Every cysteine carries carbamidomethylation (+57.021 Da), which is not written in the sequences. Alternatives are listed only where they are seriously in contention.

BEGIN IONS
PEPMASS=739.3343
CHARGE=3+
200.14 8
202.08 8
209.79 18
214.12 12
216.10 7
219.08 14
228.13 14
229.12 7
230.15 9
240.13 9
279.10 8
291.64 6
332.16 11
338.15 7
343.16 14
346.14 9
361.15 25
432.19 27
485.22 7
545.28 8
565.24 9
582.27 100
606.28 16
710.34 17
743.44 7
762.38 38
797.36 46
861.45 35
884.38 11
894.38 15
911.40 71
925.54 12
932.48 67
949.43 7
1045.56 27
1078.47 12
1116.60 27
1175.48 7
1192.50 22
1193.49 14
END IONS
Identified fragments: 200.14 = a3; 202.08 = internal-NS; 216.10 = internal-SQ; 228.13 = b3; 229.12 = internal-LD; 230.15 = internal-TK; 291.64 = y4++; 338.15 = y2; 343.16 = b4; 485.22 = y3; 565.24 = y4-NH3; 582.27 = y4; 710.34 = y5; 797.36 = y6; 894.38 = y7-NH3; 911.40 = y7; 949.43 = b9; 1078.47 = b10; 1175.48 = b11-NH3; 1192.50 = b11
Peptide candidates:
- GGLDFTKDDENINSQPFM[Dioxidation]R 85%
Modified residues: dioxidation on M18 | Molecular formula: C93H142N26O35S | Mass error: -1.8 ppm | Cleavages seen: 11 of 18 | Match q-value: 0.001 | From protein: Ribulose bisphosphate carboxylase large chain (cbbL, Q44176) | Location: 190-208 | Measured neutral mass: 2214.981 Da

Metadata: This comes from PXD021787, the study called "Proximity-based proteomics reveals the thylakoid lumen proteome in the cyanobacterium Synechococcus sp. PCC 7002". The study's record names Synechococcus sp. and Picosynechococcus sp. PCC 7002. Experimental condition: strain: PCC 7002; material: cells; medium: A+ medium, 37 °C, continuous light; treatment: biotin-phenol 2.5 mM 30 min then H2O2 10 mM 1 min (APEX2 labelling); extract: streptavidin enrichment of biotinylated proteins, on-bead trypsin digest. Digestion enzyme: trypsin. Mass spectrometer: Q Exactive HF-X. These are deconvoluted peaks, so an ion of higher charge, the precursor included, can appear at its 1+ m/z.